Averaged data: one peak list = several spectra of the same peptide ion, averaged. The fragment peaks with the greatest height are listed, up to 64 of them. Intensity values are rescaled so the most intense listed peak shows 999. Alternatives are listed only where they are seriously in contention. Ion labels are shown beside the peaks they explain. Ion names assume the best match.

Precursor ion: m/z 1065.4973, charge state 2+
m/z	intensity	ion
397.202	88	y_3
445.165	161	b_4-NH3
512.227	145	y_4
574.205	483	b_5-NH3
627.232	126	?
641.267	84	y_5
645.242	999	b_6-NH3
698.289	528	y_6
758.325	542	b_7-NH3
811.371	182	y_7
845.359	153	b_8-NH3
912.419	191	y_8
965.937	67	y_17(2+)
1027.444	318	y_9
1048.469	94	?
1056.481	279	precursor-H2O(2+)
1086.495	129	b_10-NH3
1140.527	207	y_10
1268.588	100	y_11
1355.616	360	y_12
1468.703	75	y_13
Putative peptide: QAFDEAISQLDTLGEDSYK
Match confidence: confident
Formula: C92H140N22O36
Theoretical neutral mass: 2128.9801 Da
Explained intensity: 96%
Backbone bonds with an ion: 12 of 18

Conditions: The sample originates from Zea mays. The spectra were recorded with CID fragmentation.